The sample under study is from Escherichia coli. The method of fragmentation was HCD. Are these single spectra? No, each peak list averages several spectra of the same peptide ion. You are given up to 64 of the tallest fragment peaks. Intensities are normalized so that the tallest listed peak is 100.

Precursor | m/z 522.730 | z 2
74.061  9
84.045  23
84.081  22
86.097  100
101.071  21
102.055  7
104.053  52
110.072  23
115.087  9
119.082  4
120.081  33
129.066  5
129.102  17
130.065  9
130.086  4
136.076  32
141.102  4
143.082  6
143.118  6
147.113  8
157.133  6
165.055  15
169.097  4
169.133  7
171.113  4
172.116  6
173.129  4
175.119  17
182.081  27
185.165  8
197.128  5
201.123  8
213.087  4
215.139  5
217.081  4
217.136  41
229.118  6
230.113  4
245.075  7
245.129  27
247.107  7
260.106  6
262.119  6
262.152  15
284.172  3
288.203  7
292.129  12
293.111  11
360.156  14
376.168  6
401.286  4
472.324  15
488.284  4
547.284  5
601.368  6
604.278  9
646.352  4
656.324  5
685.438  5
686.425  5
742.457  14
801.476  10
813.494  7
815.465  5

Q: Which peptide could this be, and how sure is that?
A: MLDPFMQY - secure

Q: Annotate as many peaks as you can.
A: 84.045 -> Imm-Q-NH3; 86.097 -> Imm-L/I; 101.071 -> Imm-Q; 104.053 -> Imm-M; 120.081 -> Imm-F; 136.076 -> Imm-Y; 182.081 -> y1; 201.123 -> int. LD-CO; 213.087 -> int. DP; 217.136 -> a2; 229.118 -> int. LD; 245.129 -> b2; 260.106 -> int. MQ; 292.129 -> y2-H2O; 293.111 -> y2-NH3; 360.156 -> b3; 376.168 -> int. PFM; 604.278 -> b5